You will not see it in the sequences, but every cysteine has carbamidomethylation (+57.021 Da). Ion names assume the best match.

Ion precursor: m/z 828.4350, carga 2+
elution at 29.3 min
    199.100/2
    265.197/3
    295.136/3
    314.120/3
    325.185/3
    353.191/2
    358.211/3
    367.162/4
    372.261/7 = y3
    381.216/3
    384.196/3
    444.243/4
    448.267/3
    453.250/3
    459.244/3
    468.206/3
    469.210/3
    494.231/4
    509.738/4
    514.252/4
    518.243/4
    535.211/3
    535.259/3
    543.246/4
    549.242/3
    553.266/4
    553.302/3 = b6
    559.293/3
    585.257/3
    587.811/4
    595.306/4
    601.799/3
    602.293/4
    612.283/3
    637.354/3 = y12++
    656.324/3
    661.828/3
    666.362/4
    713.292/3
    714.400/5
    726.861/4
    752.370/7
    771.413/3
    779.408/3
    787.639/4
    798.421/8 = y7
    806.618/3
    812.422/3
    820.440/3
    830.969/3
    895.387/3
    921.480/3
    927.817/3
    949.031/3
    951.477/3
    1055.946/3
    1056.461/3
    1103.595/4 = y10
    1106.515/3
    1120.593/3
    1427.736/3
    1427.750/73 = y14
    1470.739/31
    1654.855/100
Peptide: VEPGGLGTFPAEEPKK
ID confidence: 90%
Calculated mass: 1654.8566 Da | Error: -0.7 ppm | Protein: Membrane alanine aminopeptidase (CCNA_01202, A0A0H3C5Y0) | Position in protein: 787-802 | Species: Caulobacter vibrioides | Precursor neutral mass: 1654.855 Da | Order not fixed by the main ion series: V1-E2, P3-G4, G5-L6, G7-F9, P10-E13, P14-K16

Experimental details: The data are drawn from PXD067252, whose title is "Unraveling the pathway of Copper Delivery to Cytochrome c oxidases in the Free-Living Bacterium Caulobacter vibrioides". Sample species: Caulobacter vibrioides NA1000. Sample details: strain: NA1000; material: whole cells. Digest: trypsin. Instrument: timsTOF Pro.